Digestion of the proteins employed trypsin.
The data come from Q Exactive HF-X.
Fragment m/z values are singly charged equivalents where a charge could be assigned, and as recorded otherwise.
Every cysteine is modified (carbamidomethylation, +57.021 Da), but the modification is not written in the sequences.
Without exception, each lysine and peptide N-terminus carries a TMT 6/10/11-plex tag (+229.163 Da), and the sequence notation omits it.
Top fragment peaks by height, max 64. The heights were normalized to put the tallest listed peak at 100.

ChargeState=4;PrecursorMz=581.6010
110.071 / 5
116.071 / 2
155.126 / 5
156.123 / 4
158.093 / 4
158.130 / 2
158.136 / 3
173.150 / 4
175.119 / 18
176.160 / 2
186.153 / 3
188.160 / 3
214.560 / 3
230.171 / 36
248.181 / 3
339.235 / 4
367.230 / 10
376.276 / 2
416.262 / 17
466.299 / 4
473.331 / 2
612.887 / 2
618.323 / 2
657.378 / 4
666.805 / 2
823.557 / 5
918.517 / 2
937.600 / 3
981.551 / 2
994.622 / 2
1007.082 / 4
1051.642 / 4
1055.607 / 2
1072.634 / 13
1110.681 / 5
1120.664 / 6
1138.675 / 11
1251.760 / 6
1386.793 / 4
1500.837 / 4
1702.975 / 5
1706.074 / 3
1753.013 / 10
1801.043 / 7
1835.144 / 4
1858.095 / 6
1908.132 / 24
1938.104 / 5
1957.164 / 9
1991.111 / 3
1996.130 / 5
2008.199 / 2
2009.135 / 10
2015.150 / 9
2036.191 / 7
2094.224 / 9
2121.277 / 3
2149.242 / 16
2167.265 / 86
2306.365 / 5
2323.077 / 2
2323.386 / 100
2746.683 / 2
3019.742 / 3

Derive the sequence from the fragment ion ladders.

From precursor m/z 581.6010 and charge 4+, the neutral mass comes to 2322.375 Da.

y ions in order from the C-terminus, measured from water plus a proton (19.018):
y1 175.119: +156.101 = R
y3 416.262: +241.143 = a mass that would fit L/I + Q
y5 618.323: +202.061 = a mass that would fit A + M, or D + S
y7 1072.634: +454.311 = a mass that would fit K(+229.16) + P
y? 1386.793: +314.159 = a gap, left open
y? 1500.837: +114.044 = N
y? 1858.095: +357.258 = K(+229.16)
y? 1957.164: +99.069 = V
From the end of the y ladder to the whole peptide (MH+): 366.22 = H with the terminal +229.16

b series (read from the N-terminus; start 1.007, a proton):
b1 367.230: +366.223 = H with the terminal +229.16
b2 466.299: +99.069 = V
b3 823.557: +357.258 = K(+229.16)
b4 937.600: +114.043 = N
b5 994.622: +57.022 = G
b6 1051.642: +57.020 = G
b7 1138.675: +87.033 = S
b8 1251.760: +113.085 = L/I
b10 1706.074: +454.314 = a mass that would fit K(+229.16) + P
b12 1908.132: +202.058 = a mass that would fit A + M, or D + S
b13 2036.191: +128.059 = Q
Step from the final b ion to the whole peptide (MH+ - H2O): 269.18 = a mass that would fit L/I + R

The complement of y 175.119 lies 113.08 from b 2036.191: L/I

Sequence with mass gaps: HVKNGGSL[454.314 Da][202.058 Da]QLR. Read L as L or I.

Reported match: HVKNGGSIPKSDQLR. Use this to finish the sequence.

PK[TMT6plex] accounts for the 454.314 gap (calc. 454.311).
SD accounts for the 202.058 gap (calc. 202.059).
Total: 2322.374 Da calculated, 2322.375 Da from the precursor.

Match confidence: firm
Fragment matches: y1 +R = 175.12, y3 +QL = 416.26, y5 +SD = 618.32, y7 +PK = 1072.63, y11 = 1386.79, y12 +N = 1500.84, y13 +K = 1858.10, y14 +V = 1957.16, b1 +H = 367.23, b2 +V = 466.30, b3 +K = 823.56, b4 +N = 937.60, b5 +G = 994.62, b6 +G = 1051.64, b7 +S = 1138.68, b8 +I = 1251.76, b10 +PK = 1706.07, b12 +SD = 1908.13, b13 +Q = 2036.19, y1-NH3 = 158.09, y7-NH3 = 1055.61, b7-H2O = 1120.66, a1 = 339.24, a7 = 1110.68, a13 = 2008.20, precursor = 2323.39, internal PKSD = 657.38, imm. H = 110.07, intact tag = 230.17